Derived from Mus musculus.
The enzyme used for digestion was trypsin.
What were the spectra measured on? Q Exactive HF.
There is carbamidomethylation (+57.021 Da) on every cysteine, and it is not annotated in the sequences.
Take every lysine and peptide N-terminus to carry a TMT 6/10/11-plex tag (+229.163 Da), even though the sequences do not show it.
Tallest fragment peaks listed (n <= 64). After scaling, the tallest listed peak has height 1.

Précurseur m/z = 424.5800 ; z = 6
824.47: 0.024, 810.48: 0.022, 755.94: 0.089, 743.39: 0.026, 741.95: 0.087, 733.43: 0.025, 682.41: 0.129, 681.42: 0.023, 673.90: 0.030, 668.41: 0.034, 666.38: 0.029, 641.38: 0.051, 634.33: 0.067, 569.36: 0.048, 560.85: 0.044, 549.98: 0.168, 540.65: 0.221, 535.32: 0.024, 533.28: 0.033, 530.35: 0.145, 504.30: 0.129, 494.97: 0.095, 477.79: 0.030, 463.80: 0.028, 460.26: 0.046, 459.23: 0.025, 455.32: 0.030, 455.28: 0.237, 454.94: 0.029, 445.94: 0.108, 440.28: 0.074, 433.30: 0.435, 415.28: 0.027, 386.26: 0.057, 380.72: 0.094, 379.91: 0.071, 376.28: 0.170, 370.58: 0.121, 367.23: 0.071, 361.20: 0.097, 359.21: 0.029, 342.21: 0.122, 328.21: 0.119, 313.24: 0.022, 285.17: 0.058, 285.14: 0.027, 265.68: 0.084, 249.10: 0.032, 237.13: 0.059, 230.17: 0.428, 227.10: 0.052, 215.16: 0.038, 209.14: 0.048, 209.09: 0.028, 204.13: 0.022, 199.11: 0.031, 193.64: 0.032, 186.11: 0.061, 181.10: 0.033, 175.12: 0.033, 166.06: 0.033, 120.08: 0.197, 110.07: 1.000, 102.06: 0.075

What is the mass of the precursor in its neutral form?
2541.436 Da = 6 × (m/z − 1.00728).

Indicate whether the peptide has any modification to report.
No, nothing to report.

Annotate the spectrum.
376.28 is y1 +K, 433.30 is y2 +G, 530.35 is y3 +P, 265.68 is y3 2+, 193.64 is b1 2+ +R, 342.21 is b4 2+ +APE, 569.36 is b6 2+ +PK, 379.91 is b6 3+, 682.41 is b8 2+ +PE, 455.28 is b8 3+, 755.94 is b9 2+ +F, 504.30 is b9 3+, 824.47 is b10 2+ +H, 549.98 is b10 3+, 415.28 is y2-H2O, 641.38 is y4-H2O, 440.28 is b2-NH3, 666.38 is b4-NH3, 560.85 is b6-NH3 2+, 673.90 is b8-NH3 2+, 199.11 is PE-CO internal, 209.09 is PE-H2O internal, 209.14 is HV-CO internal, 227.10 is PE internal, 237.13 is HV internal, 285.14 is FH internal, 455.32 is PK internal, 681.42 is PEPK internal, 102.06 is imm(E), 110.07 is imm(H), 120.08 is imm(F), 230.17 is whole tag

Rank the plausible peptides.
RAPEPKPEFHVHEPGK, 0.90

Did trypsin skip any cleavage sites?
Total missed: 1 (after R1).

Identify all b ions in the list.
b1, b4, b6, b8, b9 and b10.

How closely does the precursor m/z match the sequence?
We calculate m/z 424.5810, so the error is -2.4 ppm.

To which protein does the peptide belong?
Titin (Ttn, A2ASS6), residues 1947 to 1962.